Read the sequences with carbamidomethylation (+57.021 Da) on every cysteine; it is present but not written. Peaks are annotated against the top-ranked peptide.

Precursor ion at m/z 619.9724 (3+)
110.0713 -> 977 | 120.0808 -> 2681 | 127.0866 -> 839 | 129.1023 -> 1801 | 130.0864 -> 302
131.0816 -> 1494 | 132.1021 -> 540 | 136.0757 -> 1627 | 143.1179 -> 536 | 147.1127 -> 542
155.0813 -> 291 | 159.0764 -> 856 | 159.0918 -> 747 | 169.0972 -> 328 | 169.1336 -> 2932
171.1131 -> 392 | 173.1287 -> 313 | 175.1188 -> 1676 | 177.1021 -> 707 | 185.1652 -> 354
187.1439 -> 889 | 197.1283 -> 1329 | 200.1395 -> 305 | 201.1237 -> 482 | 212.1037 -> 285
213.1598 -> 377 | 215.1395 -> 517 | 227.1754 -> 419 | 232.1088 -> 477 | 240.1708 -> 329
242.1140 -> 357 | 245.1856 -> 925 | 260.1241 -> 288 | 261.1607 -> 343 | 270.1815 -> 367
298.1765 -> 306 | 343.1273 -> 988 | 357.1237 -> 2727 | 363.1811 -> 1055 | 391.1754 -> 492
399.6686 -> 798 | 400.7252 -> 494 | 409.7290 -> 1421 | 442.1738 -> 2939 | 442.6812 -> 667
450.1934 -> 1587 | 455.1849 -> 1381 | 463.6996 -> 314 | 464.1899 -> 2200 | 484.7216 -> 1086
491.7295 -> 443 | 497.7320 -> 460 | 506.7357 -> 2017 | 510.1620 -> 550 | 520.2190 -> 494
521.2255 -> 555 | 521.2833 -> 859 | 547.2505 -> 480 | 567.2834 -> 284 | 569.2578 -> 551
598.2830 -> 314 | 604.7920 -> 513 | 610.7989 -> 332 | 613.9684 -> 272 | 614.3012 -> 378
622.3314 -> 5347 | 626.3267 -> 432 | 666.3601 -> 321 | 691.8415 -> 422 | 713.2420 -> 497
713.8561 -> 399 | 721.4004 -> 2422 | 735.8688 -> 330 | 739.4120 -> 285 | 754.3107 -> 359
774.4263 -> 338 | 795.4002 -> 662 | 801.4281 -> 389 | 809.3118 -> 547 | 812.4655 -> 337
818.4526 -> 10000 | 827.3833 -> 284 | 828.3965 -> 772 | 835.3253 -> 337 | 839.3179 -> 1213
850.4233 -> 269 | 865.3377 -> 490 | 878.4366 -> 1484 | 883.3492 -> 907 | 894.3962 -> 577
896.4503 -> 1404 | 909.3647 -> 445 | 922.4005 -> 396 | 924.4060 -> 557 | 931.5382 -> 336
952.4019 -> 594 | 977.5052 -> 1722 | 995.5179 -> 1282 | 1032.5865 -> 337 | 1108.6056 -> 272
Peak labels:
y1 +R: 175.1188
y4 +FQA: 521.2833
y5 +T: 622.3314
y6 +V: 721.4004
y7 +P: 818.4526
y7(2+): 409.7290
y8 +I: 931.5382
y9 +T: 1032.5865
y13(2+): 735.8688
y15(2+) +TQ: 850.4233
y15(3+): 567.2834
b2 +SA: 159.0764
b3 +T: 260.1241
b7: 713.2420
y7-17: 801.4281
y7-18(2+): 400.7252
b3-18: 242.1140
b9-18: 909.3647
a2: 131.0816
parent-18(3+): 613.9684
parent-17(3+): 614.3012
int(PVT): 298.1765
F immonium: 120.0808
Call: SATQSAEITIPVTFQAR and a calcium ion in place of two protons (+37.947 Da), position not fixed by the fragments
ID confidence: 0.90
Source protein: Heat shock protein beta-1 (HSPB1, Q3T149)
Position in protein: 168-184
Measured neutral mass: 1856.895 Da

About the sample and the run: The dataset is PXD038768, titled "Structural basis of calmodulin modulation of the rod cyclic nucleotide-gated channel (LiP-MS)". The sample analysed here came from Bos taurus. Sample conditions: material: rod outer segment membranes. The sample was digested using trypsin. Instrument and fragmentation method: Orbitrap Exploris 480, HCD.